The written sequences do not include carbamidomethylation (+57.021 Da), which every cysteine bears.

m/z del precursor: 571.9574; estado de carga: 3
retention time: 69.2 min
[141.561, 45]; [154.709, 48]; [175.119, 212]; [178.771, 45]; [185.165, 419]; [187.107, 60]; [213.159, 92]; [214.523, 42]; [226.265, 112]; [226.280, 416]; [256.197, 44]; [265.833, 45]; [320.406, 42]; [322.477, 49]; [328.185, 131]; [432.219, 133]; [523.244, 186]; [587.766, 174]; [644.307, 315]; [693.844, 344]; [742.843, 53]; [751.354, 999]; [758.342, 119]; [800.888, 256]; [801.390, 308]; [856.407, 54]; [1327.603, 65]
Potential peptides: {"IVDVLEMRPNDAADR": "almost certain, 99%"}
Molecular formula: C71H120N22O25S | Calculated monoisotopic mass: 1712.8516 Da | Precursor error: -0.7 ppm | Share of listed intensity explained: 78% | Cleavages seen: 9 of 14 | Taxon: Chlamydomonas reinhardtii | Observed mass: 1712.850 Da | Order taken from the database: M7-R8, P9-D11, A12-D14
Labelled peaks: 175.119 (y1+) | 185.165 (a2+) | 213.159 (b2+) | 328.185 (b3+) | 432.219 (y4+) | 523.244 (y9++) | 587.766 (y10++) | 644.307 (y11++) | 693.844 (y12++) | 742.843 (y13-NH3++) | 751.354 (y13++) | 758.342 (y7+) | 800.888 (y14++) | 801.390 (y14++ isotope)

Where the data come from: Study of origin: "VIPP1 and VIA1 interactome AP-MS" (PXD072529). Species in the dataset: Synechocystis sp. PCC 6803 and Chlamydomonas reinhardtii. Sample details: extract: co-immunoprecipitation eluate, in-gel trypsin digest. Peptides were produced with trypsin as the protease. Dissociation method: HCD.